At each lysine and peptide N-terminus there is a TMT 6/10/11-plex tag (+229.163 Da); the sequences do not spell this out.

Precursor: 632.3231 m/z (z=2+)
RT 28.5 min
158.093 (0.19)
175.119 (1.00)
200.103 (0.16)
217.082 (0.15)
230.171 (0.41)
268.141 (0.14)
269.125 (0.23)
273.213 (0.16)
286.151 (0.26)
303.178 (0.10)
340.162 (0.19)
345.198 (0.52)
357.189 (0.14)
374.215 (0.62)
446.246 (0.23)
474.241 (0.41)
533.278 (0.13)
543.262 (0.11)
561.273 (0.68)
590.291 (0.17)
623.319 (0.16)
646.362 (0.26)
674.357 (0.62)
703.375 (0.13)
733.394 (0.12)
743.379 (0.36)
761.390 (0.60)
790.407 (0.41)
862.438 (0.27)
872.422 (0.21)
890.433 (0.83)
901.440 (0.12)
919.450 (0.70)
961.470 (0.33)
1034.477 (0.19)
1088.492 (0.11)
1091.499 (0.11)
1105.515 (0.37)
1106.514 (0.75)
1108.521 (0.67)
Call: DESLSEAQR
ID confidence: high, 99%
Mods: only the fixed ones; Formula: C48[13C]4H87N14[15N]O21; Calculated monoisotopic mass: 1262.6305 Da; Intensity explained: 78%; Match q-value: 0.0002; Taxon: Drosophila melanogaster; Precursor neutral mass: 1262.632 Da; Order not shown by the fragments: none
Annotation:
mz,ion
175.119,y1
303.178,y2
374.215,y3
590.291,y5
703.375,y6
790.407,y7
919.450,y8
345.198,b1
474.241,b2
561.273,b3
674.357,b4
761.390,b5
890.433,b6
961.470,b7
158.093,y1-NH3
286.151,y2-NH3
357.189,y3-NH3
901.440,y8-H2O
543.262,b3-H2O
743.379,b5-H2O
872.422,b6-H2O
446.246,a2
533.278,a3
646.362,a4
733.394,a5
862.438,a6
623.319,prec-H2O 2+
200.103,int(AQ)
217.082,int(ES)
230.171,intact tag

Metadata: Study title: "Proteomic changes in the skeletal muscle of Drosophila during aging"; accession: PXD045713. The sample comes from Drosophila melanogaster. Sample conditions: run type: fraction series; strain: w1118; material: thorax (skeletal muscle), male; mixed conditions: age 1 week and 8 weeks; fraction: 15. Digestion of the proteins employed trypsin. Instrument: Orbitrap Fusion (fragmentation by HCD).